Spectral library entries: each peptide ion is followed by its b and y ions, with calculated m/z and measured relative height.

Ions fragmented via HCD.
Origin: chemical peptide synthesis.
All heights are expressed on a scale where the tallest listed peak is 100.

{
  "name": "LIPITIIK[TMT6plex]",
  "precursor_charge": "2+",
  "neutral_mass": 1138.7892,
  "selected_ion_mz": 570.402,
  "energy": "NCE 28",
  "mz_array": [913.628, 816.576, 703.492, 602.444, 538.360, 489.360, 457.318, 376.276, 352.249, 324.228, 227.175],
  "intensity_array": [8, 2, 27, 10, 5, 24, 100, 14, 1, 2, 3],
  "ann": ["y6", "y5", "y4", "y3", "b5", "y2", "y6(2+)", "y1", "y4(2+)", "b3", "b2"]
}

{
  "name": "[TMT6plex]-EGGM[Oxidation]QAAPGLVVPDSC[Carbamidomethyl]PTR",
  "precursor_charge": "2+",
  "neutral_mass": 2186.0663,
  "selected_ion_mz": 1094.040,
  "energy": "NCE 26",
  "mz_array": [1567.790, 1439.731, 1368.694, 1355.719, 1297.657, 1256.651, 1200.604, 1157.582, 1143.583, 1044.498, 931.430, 890.424, 832.362, 819.387, 748.350, 620.291, 533.250, 473.256, 416.234, 373.219, 359.213, 175.119],
  "intensity_array": [15, 15, 24, 15, 94, 12, 6, 6, 3, 3, 18, 42, 55, 18, 9, 100, 6, 6, 6, 9, 18, 9],
  "ann": ["y15", "y14", "y13", "b12", "y12", "b11", "y11", "b10", "y10", "b9", "y8", "b7", "y7", "b6", "b5", "b4", "y4", "b3", "b2", "y3", "b1", "y1"]
}

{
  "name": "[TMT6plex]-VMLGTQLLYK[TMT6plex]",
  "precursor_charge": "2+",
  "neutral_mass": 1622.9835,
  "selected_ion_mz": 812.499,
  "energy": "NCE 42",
  "mz_array": [1295.760, 1248.722, 1164.719, 1085.659, 1051.635, 994.613, 972.575, 893.566, 859.491, 765.507, 731.432, 652.423, 630.385, 573.363, 539.339, 460.279, 376.276, 329.239],
  "intensity_array": [3, 1, 3, 6, 7, 2, 14, 4, 28, 11, 16, 22, 20, 26, 42, 81, 58, 100],
  "ann": ["y9", "b9", "y8", "b8", "y7", "y6", "b7", "y5", "b6", "y4", "b5", "y3", "b4", "b3", "y2", "b2", "y1", "b1"]
}

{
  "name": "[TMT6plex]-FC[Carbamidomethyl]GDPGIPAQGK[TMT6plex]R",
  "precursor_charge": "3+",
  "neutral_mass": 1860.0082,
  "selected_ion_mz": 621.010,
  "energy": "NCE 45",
  "mz_array": [1152.705, 1055.652, 976.476, 885.547, 863.392, 806.370, 788.494, 717.457, 709.318, 594.291, 589.398, 576.856, 537.269, 528.330, 499.819, 443.277, 377.239, 359.232, 295.203, 175.119],
  "intensity_array": [18, 5, 4, 48, 34, 5, 6, 3, 100, 11, 4, 30, 13, 2, 2, 24, 19, 2, 1, 27],
  "ann": ["y9", "y8", "b7", "y6", "b6", "b5", "y5", "y4", "b4", "b3", "y3", "y9(2+)", "b2", "y8(2+)", "y7(2+)", "y6(2+)", "b1", "y4(2+)", "y3(2+)", "y1"]
}

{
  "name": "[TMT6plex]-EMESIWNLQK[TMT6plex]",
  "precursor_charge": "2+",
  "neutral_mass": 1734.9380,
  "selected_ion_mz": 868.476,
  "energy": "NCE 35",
  "mz_array": [1360.677, 1232.618, 1119.534, 1117.657, 1030.625, 1005.491, 917.541, 819.412, 731.461, 706.328, 619.296, 617.418, 504.334, 490.253, 376.276, 359.213],
  "intensity_array": [9, 11, 28, 11, 14, 11, 54, 52, 37, 58, 47, 37, 53, 20, 100, 36],
  "ann": ["b9", "b8", "b7", "y7", "y6", "b6", "y5", "b5", "y4", "b4", "b3", "y3", "y2", "b2", "y1", "b1"]
}

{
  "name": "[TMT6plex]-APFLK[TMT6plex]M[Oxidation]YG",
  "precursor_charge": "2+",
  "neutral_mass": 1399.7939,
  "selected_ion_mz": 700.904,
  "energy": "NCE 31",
  "mz_array": [1100.601, 1015.670, 1003.548, 856.480, 743.396, 663.388, 658.413, 581.857, 550.804, 545.328, 508.339, 398.260, 386.138, 301.207],
  "intensity_array": [53, 1, 3, 6, 7, 12, 12, 11, 23, 7, 26, 3, 1, 100],
  "ann": ["y7", "b5", "y6", "y5", "y4", "b7(2+)", "b4", "b6(2+)", "y7(2+)", "b3", "b5(2+)", "b2", "y3", "b1"]
}

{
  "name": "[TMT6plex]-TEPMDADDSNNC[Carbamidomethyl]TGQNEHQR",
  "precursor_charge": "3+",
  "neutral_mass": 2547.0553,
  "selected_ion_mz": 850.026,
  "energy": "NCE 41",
  "mz_array": [1444.598, 1357.566, 1305.547, 1243.523, 1191.504, 1129.480, 1104.472, 989.445, 969.450, 874.418, 868.402, 811.381, 803.381, 688.354, 683.322, 622.265, 569.279, 557.313, 460.260, 440.236, 342.165, 331.218, 303.178, 220.622, 175.119],
  "intensity_array": [3, 3, 2, 7, 4, 11, 22, 21, 31, 15, 36, 7, 85, 31, 20, 2, 14, 19, 100, 35, 1, 20, 25, 2, 30],
  "ann": ["y12", "y11", "b10", "y10", "b9", "y9", "b8", "b7", "y8", "b6", "y7", "y6", "b5", "b4", "y5", "y10(2+)", "y4", "b3", "b2", "y3", "y5(2+)", "b1", "y2", "y3(2+)", "y1"]
}

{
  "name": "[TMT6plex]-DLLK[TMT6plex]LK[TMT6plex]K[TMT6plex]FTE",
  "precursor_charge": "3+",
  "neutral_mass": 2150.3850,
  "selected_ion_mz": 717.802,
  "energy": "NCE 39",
  "mz_array": [1110.692, 1041.707, 928.623, 904.105, 847.563, 791.021, 753.434, 699.986, 612.392, 571.365, 521.357, 464.815, 458.281, 345.197, 148.060],
  "intensity_array": [11, 10, 22, 22, 8, 11, 22, 14, 8, 27, 4, 12, 39, 100, 4],
  "ann": ["y5", "b5", "b4", "y9(2+)", "y8(2+)", "y7(2+)", "y4", "b6(2+)", "y6(2+)", "b3", "b5(2+)", "b4(2+)", "b2", "b1", "y1"]
}

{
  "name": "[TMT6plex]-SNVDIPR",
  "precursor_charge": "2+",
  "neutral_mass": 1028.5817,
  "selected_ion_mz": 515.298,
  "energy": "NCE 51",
  "mz_array": [713.394, 645.341, 599.351, 530.314, 500.283, 431.245, 385.256, 317.202, 272.172, 175.119],
  "intensity_array": [1, 77, 2, 21, 3, 66, 43, 23, 50, 100],
  "ann": ["y6", "b4", "y5", "b3", "y4", "b2", "y3", "b1", "y2", "y1"]
}

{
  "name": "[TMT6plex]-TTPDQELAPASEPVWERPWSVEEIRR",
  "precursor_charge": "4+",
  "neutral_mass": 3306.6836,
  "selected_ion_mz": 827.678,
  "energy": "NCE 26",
  "mz_array": [1204.130, 1147.587, 1112.069, 1085.568, 1063.542, 1028.024, 1014.531, 984.508, 919.987, 901.446, 772.404, 765.394, 741.715, 644.345, 613.660, 432.266, 175.119],
  "intensity_array": [3, 19, 100, 50, 9, 9, 19, 3, 31, 91, 22, 16, 81, 22, 9, 19, 19],
  "ann": ["y20(2+)", "y19(2+)", "y18(2+)", "b8", "y17(2+)", "y16(2+)", "b7", "y15(2+)", "y14(2+)", "b6", "b5", "y19(3+)", "y18(3+)", "b4", "y14(3+)", "b2", "y1"]
}